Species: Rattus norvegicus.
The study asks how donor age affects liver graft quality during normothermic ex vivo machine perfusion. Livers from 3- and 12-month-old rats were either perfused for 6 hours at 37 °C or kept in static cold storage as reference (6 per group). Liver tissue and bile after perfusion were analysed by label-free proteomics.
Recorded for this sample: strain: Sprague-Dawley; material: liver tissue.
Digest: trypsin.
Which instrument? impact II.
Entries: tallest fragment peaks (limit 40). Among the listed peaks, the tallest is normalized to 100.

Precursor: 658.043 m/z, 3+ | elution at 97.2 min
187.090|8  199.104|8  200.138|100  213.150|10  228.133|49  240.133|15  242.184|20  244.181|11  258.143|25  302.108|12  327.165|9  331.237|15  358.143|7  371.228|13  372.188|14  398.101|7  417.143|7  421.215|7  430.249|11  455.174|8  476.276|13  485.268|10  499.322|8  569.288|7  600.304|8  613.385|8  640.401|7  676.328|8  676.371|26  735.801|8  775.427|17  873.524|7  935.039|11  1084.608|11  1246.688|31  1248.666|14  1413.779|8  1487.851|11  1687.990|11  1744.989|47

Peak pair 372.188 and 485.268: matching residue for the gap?
The gap equals 113.080 and corresponds to leucine or isoleucine (L/I), which has a residue mass of 113.084.

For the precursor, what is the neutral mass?
Result 1971.107 Da; calc: (m/z − 1.00728) × 3.

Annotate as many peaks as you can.
331.237: y3
676.371: y6
775.427: y7
1246.688: y12
1487.851: y14
1687.990: y16
1744.989: y17
228.133: b2
372.188: b4
485.268: b5
1084.608: b11
242.184: y2-H2O
200.138: a2
240.133: int(LGS-H2O)
258.143: int(LGS)
371.228: int(LGSL)

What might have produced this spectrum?
NLGSLLKPGGFLVMVDALK (99%)